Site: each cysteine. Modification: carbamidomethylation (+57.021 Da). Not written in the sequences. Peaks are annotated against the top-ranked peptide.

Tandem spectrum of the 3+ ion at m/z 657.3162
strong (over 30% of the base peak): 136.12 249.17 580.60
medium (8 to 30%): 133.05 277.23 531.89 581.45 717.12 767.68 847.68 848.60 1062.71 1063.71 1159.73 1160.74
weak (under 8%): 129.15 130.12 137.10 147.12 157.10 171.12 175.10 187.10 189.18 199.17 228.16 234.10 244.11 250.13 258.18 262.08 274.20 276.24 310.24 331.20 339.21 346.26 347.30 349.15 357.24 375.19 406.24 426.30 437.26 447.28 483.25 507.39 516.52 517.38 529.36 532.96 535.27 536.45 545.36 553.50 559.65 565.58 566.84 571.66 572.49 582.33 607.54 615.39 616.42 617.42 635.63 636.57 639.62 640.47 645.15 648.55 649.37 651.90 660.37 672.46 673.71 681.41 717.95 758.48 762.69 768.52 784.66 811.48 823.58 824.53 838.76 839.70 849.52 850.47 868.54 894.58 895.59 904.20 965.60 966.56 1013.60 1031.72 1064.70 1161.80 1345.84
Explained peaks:
147.12,y1
276.24,y2
545.36,y4
660.37,y5
823.58,y6
894.58,y7
965.60,y8
1062.71,y9
531.89,y9++
1159.73,y10
580.60,y10++
1345.84,y12
717.12,y13++
767.68,y14++
847.68,y15++
277.23,b2
437.26,b3
811.48,b7
129.15,y1-H2O
249.17,a2
136.12,immonium Y
895.59,y7 isotope
966.56,y8 isotope
1063.71,y9 isotope
1160.74,y10 isotope
Sequences that fit:
1. YLCTSGEPPAAYDRLEK | 0.99
Monoisotopic mass: 1968.9251 Da | Intensity explained: 57% | Backbone bonds with an ion: 13 of 16 | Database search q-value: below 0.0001 | From protein: Doublecortin domain-containing protein (TGME49_256030, A0A125YHL5) | Protein positions: 219-235 | Neutral mass: 1968.927 Da

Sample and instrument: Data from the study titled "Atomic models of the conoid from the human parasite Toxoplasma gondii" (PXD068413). Species: Toxoplasma gondii. enzyme=trypsin. Acquisition instrument: Orbitrap Eclipse. Fragment m/z values are accurate only to about 0.5.